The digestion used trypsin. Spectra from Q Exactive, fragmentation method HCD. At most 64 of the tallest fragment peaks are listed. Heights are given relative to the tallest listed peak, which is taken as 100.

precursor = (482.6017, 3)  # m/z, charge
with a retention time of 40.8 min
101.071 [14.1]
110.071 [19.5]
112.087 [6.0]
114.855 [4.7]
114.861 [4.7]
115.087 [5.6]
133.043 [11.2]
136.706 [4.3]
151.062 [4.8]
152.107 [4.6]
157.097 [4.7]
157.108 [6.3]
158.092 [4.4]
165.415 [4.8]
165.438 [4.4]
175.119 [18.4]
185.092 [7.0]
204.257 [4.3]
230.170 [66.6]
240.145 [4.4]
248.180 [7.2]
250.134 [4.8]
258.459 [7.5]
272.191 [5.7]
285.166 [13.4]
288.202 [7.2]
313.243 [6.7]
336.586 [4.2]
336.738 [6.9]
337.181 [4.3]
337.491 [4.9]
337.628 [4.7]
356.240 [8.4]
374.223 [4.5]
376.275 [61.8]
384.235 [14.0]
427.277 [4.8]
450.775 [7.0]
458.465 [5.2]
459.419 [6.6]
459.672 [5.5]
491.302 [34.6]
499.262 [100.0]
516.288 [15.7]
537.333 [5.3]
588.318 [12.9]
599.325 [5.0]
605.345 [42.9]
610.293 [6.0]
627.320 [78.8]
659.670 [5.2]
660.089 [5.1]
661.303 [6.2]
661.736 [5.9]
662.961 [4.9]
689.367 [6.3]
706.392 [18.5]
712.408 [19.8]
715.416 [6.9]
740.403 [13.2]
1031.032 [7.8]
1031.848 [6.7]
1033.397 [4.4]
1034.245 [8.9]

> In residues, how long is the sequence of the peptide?
Peptide length = 10 residues.

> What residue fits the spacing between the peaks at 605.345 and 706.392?
Difference 101.047, in line with threonine (T) (residue mass 101.048).

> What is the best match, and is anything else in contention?
RQVDQLTNDK[TMT6plex] - secure, 99%

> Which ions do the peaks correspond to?
immonium Q 101.07 | immonium R-17 112.09 | whole tag 230.17 | b4^2+ 250.13 | b2 285.17 | a3 356.24 | y1 376.28 | b3 384.24 | y2 491.30 | b4 499.26 | y3-17 588.32 | a5 599.33 | y3 605.35 | b5-17 610.29 | b5 627.32 | y4-17 689.37 | y4 706.39 | a6 712.41 | b6 740.40

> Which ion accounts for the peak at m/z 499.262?
m/z 499.262 is b4: the first 4 residues (RQVD), charge 1+.

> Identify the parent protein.
Vimentin (Vim, P20152), residues 159 to 168.